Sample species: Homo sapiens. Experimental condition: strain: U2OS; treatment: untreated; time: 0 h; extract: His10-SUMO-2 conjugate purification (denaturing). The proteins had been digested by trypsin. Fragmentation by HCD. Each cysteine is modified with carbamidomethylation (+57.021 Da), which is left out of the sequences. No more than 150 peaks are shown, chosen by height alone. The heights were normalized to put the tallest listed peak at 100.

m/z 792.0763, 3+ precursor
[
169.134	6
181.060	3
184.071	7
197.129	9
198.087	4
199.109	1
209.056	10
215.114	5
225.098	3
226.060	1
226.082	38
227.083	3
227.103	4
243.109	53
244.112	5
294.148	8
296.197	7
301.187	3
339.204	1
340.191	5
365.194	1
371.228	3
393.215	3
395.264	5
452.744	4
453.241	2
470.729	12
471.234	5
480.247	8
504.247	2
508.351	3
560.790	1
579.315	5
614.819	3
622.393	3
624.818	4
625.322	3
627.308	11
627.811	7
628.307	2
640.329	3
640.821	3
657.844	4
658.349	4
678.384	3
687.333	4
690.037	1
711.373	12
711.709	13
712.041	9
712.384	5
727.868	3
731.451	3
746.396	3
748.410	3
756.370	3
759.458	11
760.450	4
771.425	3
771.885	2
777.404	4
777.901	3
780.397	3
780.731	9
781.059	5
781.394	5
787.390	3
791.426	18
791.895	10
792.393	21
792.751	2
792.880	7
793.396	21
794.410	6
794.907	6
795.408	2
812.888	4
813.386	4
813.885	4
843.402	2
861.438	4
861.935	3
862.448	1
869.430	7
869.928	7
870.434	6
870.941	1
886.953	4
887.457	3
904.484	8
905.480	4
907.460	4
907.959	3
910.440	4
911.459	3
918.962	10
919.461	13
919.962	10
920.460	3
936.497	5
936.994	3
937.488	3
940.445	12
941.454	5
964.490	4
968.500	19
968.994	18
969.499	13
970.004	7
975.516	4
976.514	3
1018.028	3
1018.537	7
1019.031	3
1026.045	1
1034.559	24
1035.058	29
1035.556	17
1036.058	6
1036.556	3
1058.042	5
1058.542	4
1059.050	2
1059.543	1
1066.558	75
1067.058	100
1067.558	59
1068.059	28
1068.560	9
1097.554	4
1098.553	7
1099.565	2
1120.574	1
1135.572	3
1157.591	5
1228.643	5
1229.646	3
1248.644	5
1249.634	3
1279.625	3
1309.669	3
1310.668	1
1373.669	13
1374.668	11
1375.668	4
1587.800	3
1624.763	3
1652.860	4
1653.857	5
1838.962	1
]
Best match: NQPVVVLNHPDADAPEVVSVM(ox)K
Conf.: 0.99
Mods: oxidation on M21
Error: +3.0 ppm
Protein match: Zinc finger protein 518A (ZNF518A, Q6AHZ1)
Location: 1344-1365
Species: Homo sapiens
What each peak is:
| m/z | ion |
|---|---|
| 294.15 | y2 +M(ox)K |
| 393.22 | y3 +V |
| 480.25 | y4 +S |
| 579.32 | y5 +V |
| 678.38 | y6 +V |
| 904.48 | y8 +PE |
| 452.74 | y8^2 |
| 975.52 | y9 +A |
| 1373.67 | y13 |
| 687.33 | y13^2 |
| 1624.76 | y15 +NH |
| 812.89 | y15^2 |
| 869.43 | y16^2 +L |
| 918.96 | y17^2 +V |
| 968.50 | y18^2 +V |
| 1018.03 | y19^2 +V |
| 1066.56 | y20^2 +P |
| 711.37 | y20^3 |
| 243.11 | b2 +NQ |
| 1309.67 | y13-64 |
| 910.44 | y17-17^2 |
| 936.50 | y18-64^2 |
| 1034.56 | y20-64^2 |
| 1058.04 | y20-17^2 |
| 225.10 | b2-18 |
| 226.08 | b2-17 |
| 215.11 | a2 |
| 169.13 | internal PV-28 |
| 197.13 | internal PV |
| 199.11 | internal PE-28 |
| 227.10 | internal PE |
| 296.20 | internal PVV |
| 365.19 | internal LNH |
| 395.26 | internal PVVV |
| 508.35 | internal PVVVL |
| 622.39 | internal PVVVLN |
| 227.08 | b2-17 iso1 |
| 244.11 | b2 iso1 |
| 453.24 | y8^2 iso1 |
| 711.71 | y20^3 iso1 |
| 712.04 | y20^3 iso2 |
| 813.39 | y15^2 iso1 |
| 813.89 | y15^2 iso2 |
| 869.93 | y16^2 iso1 |
| 870.43 | y16^2 iso2 |
| 870.94 | y16^2 iso3 |
| 905.48 | y8 iso1 |
| 919.46 | y17^2 iso1 |
| 919.96 | y17^2 iso2 |
| 920.46 | y17^2 iso3 |
| 936.99 | y18-64^2 iso1 |
| 937.49 | y18-64^2 iso2 |
| 968.99 | y18^2 iso1 |
| 969.50 | y18^2 iso2 |
| 970.00 | y18^2 iso3 |
| 976.51 | y9 iso1 |
| 1018.54 | y19^2 iso1 |
| 1019.03 | y19^2 iso2 |
| 1035.06 | y20-64^2 iso1 |
| 1035.56 | y20-64^2 iso2 |
| 1036.06 | y20-64^2 iso3 |
| 1058.54 | y20-17^2 iso1 |
| 1059.05 | y20-17^2 iso2 |
| 1059.54 | y20-17^2 iso3 |
| 1067.06 | y20^2 iso1 |
| 1067.56 | y20^2 iso2 |
| 1068.06 | y20^2 iso3 |
| 1310.67 | y13-64 iso1 |
| 1374.67 | y13 iso1 |
| 1375.67 | y13 iso2 |